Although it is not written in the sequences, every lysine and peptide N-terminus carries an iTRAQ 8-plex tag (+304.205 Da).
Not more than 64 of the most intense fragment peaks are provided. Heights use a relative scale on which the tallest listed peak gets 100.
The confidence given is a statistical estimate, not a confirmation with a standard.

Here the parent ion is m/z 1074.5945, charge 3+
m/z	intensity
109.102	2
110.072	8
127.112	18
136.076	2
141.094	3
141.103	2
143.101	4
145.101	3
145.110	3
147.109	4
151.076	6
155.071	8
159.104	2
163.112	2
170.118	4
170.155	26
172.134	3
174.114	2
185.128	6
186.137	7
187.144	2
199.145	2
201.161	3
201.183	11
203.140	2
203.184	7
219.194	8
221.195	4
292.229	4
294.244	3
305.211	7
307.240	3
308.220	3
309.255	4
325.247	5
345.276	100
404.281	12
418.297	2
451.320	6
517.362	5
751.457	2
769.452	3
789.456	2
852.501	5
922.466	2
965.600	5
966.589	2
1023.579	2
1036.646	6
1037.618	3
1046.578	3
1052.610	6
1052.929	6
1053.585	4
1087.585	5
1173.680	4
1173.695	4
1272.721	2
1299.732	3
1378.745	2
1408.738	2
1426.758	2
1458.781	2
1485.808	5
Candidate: VIHDNFGIVEGLM(ox)TTVHAITATQK picked at isotope +2
ID confidence: 99%
PTMs: oxidation on M13
Calculated mass: 3218.7583 Da
Measured neutral mass: 3220.762 Da (M+2 peak)
Order not shown by the fragments: H3-D4, N5-G7, I8-V9, E10-G11, L12-V16, A21-Q23
Peak annotations:
109.102	2	?
110.072	8	immonium H
127.112	18	?
136.076	2	?
141.094	3	?
141.103	2	?
143.101	4	?
145.101	3	?
145.110	3	?
147.109	4	?
151.076	6	?
155.071	8	?
159.104	2	?
163.112	2	?
170.118	4	?
170.155	26	?
172.134	3	?
174.114	2	?
185.128	6	?
186.137	7	?
187.144	2	?
199.145	2	?
201.161	3	?
201.183	11	?
203.140	2	?
203.184	7	?
219.194	8	?
221.195	4	?
292.229	4	?
294.244	3	?
305.211	7	cleaved tag
307.240	3	?
308.220	3	?
309.255	4	?
325.247	5	?
345.276	100	?
404.281	12	b(1)
418.297	2	?
451.320	6	y(1)
517.362	5	b(2)
751.457	2	y(4)
769.452	3	b(4)
789.456	2	?
852.501	5	y(5)
922.466	2	?
965.600	5	y(6)
966.589	2	?
1023.579	2	?
1036.646	6	y(7)
1037.618	3	?
1046.578	3	?
1052.610	6	?
1052.929	6	?
1053.585	4	?
1087.585	5	b(7)
1173.680	4	?
1173.695	4	y(8)
1272.721	2	?
1299.732	3	b(9)
1378.745	2	?
1408.738	2	y(23)++
1426.758	2	?
1458.781	2	?
1485.808	5	b(11)

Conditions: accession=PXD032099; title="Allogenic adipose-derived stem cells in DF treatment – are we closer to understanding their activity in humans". Species sampled: Homo sapiens. Sample details: material: wound scraping; clinical group: neuropathic diabetic foot ulcer. Proteins were digested with trypsin. The instrument used was Q Exactive. The software merged each recognised isotope cluster into one peak at charge 1.